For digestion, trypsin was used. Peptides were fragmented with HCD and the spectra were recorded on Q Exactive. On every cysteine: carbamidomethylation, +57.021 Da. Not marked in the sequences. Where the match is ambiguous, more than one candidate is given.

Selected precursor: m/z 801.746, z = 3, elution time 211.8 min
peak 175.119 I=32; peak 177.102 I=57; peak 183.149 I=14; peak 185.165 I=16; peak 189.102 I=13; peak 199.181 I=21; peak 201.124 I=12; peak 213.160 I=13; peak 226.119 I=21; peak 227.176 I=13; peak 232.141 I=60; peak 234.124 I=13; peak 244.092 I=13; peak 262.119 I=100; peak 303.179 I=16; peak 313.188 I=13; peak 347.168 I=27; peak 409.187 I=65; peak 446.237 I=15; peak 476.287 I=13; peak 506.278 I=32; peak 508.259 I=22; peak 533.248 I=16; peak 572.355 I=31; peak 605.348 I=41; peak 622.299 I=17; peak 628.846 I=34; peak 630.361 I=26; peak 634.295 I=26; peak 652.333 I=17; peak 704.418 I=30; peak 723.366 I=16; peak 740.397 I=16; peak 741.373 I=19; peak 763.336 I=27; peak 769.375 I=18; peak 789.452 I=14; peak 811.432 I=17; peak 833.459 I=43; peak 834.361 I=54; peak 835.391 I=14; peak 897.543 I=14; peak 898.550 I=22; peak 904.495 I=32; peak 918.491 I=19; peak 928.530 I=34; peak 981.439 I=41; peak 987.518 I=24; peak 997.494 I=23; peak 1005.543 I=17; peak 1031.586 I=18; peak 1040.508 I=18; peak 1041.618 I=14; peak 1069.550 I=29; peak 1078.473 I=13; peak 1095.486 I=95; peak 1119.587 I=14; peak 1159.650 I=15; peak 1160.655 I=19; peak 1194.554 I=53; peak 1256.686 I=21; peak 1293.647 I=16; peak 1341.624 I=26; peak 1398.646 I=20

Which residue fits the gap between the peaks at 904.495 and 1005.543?
They sit 101.048 apart, and that matches threonine (T) (residue mass 101.048).

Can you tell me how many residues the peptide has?
23 residues in total.

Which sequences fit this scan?
1. QAIDQLAAGELSSNTAEVVAM[+15.9949]LR, 0.99

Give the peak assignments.
y1 at 175.119, y4 at 506.278, y5 at 605.348, y5++ at 303.179, y6 at 704.418, y7 at 833.459, y8 at 904.495, y9 at 1005.543, y10 at 1119.587, y12 at 1293.647, b3 at 313.188, b7 at 740.397, b8 at 811.432, b10 at 997.494, b6-NH3 at 652.333, b7-NH3 at 723.366

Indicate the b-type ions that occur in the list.
b3, b7, b8 and b10.

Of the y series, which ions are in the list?
y1, y4, y5, y6, y7, y8, y9, y10 and y12.